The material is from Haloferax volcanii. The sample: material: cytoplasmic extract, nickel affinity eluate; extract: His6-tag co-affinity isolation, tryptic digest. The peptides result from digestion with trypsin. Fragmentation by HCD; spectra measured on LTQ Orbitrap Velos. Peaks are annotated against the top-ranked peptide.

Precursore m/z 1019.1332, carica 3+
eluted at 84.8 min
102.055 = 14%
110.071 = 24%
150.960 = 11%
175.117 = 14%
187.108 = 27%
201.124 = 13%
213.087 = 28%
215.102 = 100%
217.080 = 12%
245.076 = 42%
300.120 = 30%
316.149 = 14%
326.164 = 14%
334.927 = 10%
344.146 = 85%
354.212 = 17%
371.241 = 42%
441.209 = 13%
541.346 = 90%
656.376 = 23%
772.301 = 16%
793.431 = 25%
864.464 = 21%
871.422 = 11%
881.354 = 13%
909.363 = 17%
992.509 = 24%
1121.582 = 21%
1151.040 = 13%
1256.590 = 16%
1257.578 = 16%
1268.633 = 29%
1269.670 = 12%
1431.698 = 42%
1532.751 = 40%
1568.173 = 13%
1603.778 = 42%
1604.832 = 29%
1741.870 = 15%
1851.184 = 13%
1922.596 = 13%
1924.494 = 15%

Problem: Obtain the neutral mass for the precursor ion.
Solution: 3054.378 Da, i.e. (m/z − 1.00728) × 3.

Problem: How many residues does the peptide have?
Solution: It has 27 residues.

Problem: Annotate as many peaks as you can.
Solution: y1 +R at 175.117 | y3 +PV at 371.241 | y5 +GI at 541.346 | y6 +N[Deamidated] at 656.376 | y7 +H at 793.431 | y8 +A at 864.464 | y9 +Q at 992.509 | y10 +E at 1121.582 | y11 +F at 1268.633 | y12 +Y at 1431.698 | y13 +T at 1532.751 | y14 +A at 1603.778 | y22 2+ at 1256.590 | b2 +VD at 215.102 | b3 +E at 344.146 | y3-NH3 at 354.212 | a2 at 187.108 | a3 at 316.149 | int(IS) at 201.124 | int(PD) at 213.087 | int(DT) at 217.080 | int(DE) at 245.076 | int(SPD) at 300.120 | imm. E at 102.055 | imm. H at 110.071

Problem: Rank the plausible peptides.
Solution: VDEISPDIDDTDHATYFEQAHN[Deamidated]GIPVR (99%)

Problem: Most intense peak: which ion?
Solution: m/z 215.102 corresponds to b2, i.e. the first 2 residues (VD), charge 1+.